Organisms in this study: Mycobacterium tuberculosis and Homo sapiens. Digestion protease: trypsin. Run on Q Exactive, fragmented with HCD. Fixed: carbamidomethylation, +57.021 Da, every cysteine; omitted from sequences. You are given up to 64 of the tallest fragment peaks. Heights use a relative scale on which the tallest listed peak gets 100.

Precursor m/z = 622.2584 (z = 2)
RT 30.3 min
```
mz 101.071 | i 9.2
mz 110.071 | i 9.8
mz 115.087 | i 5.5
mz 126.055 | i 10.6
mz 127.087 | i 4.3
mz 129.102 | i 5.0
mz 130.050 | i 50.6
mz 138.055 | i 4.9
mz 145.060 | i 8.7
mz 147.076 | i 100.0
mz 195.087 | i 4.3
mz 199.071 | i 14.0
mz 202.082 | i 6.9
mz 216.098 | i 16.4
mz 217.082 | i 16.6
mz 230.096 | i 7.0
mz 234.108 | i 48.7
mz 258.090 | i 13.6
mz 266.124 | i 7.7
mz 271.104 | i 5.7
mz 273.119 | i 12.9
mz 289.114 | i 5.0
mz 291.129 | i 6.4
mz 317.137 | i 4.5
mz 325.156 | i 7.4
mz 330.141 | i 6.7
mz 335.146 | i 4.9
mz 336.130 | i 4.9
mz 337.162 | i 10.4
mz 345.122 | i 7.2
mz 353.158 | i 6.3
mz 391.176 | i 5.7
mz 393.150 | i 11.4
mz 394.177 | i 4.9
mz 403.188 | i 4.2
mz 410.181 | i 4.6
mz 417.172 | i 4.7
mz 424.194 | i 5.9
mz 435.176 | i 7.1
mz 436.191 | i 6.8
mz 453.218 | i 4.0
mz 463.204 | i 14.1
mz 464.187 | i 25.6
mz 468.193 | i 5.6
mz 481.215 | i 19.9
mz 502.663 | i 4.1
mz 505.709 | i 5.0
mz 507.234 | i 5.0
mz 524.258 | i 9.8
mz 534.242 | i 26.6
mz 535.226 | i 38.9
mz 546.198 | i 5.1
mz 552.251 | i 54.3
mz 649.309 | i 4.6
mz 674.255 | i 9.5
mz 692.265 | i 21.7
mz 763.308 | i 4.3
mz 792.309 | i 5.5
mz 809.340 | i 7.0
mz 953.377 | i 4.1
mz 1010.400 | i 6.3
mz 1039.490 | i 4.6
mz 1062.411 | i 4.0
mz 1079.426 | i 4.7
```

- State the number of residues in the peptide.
  13 residues.

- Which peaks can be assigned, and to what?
  y1 +Q 147.076, y2 +S 234.108, y3 +G 291.129, y5 +SG 435.176, y7 +PC 692.265, y8 +A 763.308, b2 +QS 216.098, b3 +H 353.158, b4 +G 410.181, b5 +A 481.215, b6 +A 552.251, b7 +P 649.309, b7++ 325.156, b8 +C 809.340, b10 +SG 953.377, b11 +G 1010.400, b11++ 505.709, y1-NH3 130.050, y2-NH3 217.082, y3-H2O 273.119, y4-H2O 330.141, y5-H2O 417.172, y7-H2O 674.255, b2-NH3 199.071, b3-H2O 335.146, b3-NH3 336.130, b4-NH3 393.150, b5-H2O 463.204, b5-NH3 464.187, b6-H2O 534.242, b6-NH3 535.226, b8-NH3 792.309, b10-H2O++ 468.193, b12-H2O 1079.426, a1 101.071, a5 453.218, a6 524.258, internal SG 145.060, internal HG 195.087, internal SGG 202.082, internal PC-CO 230.096, internal PC 258.090, internal HGA 266.124, internal SGGS 289.114, internal HGAA 337.162, internal PCS 345.122, internal PCSGGS 546.198, imm(H) 110.071

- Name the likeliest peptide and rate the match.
  QSHGAAPCSGGSQ (confidence 99%)

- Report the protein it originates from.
  Protein S100-A7A (S100A7A, Q86SG5, Homo sapiens), residues 89 to 101 (not unique: other genes encoding it, 1).

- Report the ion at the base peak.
  Peak m/z 147.076 -> y1: the last residue (Q), charge 1+.